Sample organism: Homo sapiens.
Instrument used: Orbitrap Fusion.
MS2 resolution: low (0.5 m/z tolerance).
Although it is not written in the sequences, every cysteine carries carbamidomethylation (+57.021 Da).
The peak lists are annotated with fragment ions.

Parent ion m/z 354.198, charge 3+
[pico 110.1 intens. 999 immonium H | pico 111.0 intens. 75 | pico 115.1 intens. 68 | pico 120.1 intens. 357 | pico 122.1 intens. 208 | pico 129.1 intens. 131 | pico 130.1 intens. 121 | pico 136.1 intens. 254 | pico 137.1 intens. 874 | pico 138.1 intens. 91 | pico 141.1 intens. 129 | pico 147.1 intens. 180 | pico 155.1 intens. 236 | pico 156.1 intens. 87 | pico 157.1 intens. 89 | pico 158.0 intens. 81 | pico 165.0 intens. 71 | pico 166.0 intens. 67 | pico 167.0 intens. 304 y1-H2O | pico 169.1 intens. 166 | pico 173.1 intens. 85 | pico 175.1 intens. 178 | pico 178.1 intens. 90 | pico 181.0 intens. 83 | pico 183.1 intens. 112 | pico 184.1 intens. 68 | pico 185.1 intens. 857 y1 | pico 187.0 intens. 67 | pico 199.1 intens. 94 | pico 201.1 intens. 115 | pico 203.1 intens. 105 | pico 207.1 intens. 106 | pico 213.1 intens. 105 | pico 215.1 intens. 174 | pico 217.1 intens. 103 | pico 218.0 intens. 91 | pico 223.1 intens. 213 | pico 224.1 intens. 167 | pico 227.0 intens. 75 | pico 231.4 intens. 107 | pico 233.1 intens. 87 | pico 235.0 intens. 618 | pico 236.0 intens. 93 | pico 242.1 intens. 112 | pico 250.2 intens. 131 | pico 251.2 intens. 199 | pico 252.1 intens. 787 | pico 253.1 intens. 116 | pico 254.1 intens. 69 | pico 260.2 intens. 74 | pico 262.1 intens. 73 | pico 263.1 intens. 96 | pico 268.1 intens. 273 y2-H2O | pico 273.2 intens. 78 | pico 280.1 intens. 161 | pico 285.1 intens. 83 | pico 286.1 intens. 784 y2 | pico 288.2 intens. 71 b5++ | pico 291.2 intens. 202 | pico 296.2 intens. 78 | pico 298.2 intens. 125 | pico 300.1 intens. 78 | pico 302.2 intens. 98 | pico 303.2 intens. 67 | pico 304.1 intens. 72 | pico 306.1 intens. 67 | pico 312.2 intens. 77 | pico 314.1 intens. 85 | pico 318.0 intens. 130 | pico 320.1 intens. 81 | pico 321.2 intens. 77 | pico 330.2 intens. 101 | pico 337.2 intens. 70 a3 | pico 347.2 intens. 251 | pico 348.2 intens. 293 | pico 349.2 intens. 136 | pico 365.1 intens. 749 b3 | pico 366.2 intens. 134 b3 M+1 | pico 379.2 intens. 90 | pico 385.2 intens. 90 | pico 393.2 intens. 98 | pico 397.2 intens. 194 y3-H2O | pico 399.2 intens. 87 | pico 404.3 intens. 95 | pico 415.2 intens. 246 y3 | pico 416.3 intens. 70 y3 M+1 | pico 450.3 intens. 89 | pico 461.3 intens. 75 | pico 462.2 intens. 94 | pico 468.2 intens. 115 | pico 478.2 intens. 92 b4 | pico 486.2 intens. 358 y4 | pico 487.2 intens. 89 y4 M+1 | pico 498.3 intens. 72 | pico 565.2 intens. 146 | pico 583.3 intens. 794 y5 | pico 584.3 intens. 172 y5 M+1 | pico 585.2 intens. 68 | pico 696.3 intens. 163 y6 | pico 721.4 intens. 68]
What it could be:
1) INHLPAETR(+10.01), probability 99%
Modifications: a heavy SILAC label on R9
Chemical formula: C39[13C]6H75N11[15N]4O14
Bonds covered: 6 of 8
Protein's organism: Homo sapiens
Precursor neutral mass: 1059.572 Da